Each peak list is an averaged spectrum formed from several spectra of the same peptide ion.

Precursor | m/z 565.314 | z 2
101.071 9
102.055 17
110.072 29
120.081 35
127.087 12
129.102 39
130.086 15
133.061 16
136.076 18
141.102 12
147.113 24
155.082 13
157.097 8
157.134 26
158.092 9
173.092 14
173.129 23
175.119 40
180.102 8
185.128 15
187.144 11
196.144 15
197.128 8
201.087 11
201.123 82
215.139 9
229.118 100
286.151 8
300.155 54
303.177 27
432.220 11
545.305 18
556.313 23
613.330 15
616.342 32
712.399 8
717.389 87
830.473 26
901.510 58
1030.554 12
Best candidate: VEAITAIEQR
Estimated confidence: secure
Formula: C48H84N14O17; Theoretical neutral mass: 1128.6139 Da; Bonds covered: 9 of 9; Taxon: Escherichia coli
Assignments:
101.071	immonium Q
102.055	immonium E
155.082	int(TA-18)
157.134	int(AI-28)
158.092	y1-17
173.092	int(TA)
175.119	y1
185.128	int(AI)
187.144	int(IT-28)
197.128	int(IT-18)
201.087	int(EA)
201.123	a2
215.139	int(IT)
229.118	b2
286.151	y2-17
300.155	b3
303.177	y2
432.220	y3
545.305	y4
556.313	parent-18^2
616.342	y5
717.389	y6
830.473	y7
901.510	y8
1030.554	y9

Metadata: The biological material was derived from Escherichia coli. Frag. method: HCD.